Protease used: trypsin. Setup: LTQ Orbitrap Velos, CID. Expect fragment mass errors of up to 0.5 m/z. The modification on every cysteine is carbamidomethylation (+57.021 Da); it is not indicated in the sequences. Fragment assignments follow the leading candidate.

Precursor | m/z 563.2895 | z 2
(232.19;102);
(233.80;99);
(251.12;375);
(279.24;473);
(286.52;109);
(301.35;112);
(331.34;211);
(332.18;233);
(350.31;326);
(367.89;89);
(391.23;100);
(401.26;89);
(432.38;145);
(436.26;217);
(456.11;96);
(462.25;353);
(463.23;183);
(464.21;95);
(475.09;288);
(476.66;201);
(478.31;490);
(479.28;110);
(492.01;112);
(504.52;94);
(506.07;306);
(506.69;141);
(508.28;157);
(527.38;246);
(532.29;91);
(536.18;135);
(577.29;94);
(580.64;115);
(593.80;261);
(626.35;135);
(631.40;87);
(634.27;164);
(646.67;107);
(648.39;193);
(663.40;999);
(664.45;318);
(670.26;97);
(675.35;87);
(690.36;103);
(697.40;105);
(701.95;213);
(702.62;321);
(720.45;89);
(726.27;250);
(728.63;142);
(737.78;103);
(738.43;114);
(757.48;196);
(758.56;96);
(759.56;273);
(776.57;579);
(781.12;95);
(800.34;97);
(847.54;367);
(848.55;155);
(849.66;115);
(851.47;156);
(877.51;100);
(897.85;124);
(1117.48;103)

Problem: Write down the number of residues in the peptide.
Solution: The peptide is 10 residues long.

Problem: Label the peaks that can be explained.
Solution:
ion	m/z
y(2) +GR	232.19
y(3) +V	331.34
y(4) +F	478.31
y(6) +NA	663.40
y(7) +L	776.57
y(8) +A	847.54
y(9)^2+ +Y	506.07
b(2) +DY	279.24
b(3) +A	350.31
b(5) +LN	577.29
b(6) +A	648.39
b(3)-H2O	332.18
b(6)-NH3	631.40
b(8)-NH3	877.51
a(2)	251.12
y(4) isotope	479.28
y(6) isotope	664.45
y(8) isotope	848.55

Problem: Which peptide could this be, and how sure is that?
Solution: DYALNAFVGR [almost certain]

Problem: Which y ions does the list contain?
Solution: y2, y3, y4, y6, y7, y8 and y9.

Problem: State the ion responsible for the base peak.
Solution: m/z 663.40 is assigned as y(6), that is, the last 6 residues (NAFVGR), charge 1+.